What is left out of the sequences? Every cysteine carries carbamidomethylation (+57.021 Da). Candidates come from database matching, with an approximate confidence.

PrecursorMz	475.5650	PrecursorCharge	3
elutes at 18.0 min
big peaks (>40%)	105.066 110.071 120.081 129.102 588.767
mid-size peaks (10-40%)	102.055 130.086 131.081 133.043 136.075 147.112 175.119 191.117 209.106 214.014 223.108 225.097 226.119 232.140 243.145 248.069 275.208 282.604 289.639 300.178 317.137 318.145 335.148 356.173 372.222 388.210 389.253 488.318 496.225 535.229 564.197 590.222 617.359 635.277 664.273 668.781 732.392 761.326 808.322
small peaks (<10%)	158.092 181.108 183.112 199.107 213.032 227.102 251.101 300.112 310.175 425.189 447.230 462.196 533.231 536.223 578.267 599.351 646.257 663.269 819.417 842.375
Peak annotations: imm(E) 102.06; imm(H) 110.07; imm(F) 120.08; y1-H2O 129.10; y1-NH3 130.09; imm(Y) 136.08; y1 147.11; a2 191.12; y2 275.21; y5-H2O²⁺ 300.18; b3 356.17; y3-NH3 372.22; y3 389.25; b4-H2O 425.19; y4 488.32; y5-H2O 599.35; y5 617.36; y6 732.39; b7 808.32; y7 819.42
Leading candidate: FAHSYSDEVNKK
Estimated probability: 99%
Other contenders: none in contention
Mods: none
Elemental formula: C63H93N17O21
Precursor mass error: -0.0 ppm
Intensity explained: 44%
Bonds covered: 8 of 11
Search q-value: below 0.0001
Species: Dreissena polymorpha
Precursor neutral mass: 1423.673 Da
Order not shown by the fragments: F1-H3, S4-Y5
Probably co-isolated: SCCRVPEAECR [z=3] - y1 175.12; b2 248.07; y2 335.15; y4 535.23; b4 564.20; b5 663.27; y5 664.27; y6 761.33

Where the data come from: The sample material stems from Dreissena polymorpha. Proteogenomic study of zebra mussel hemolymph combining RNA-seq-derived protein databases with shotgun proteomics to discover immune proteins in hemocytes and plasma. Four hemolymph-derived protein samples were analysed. Cleaved with trypsin. The experiment used Q Exactive as its mass spectrometer.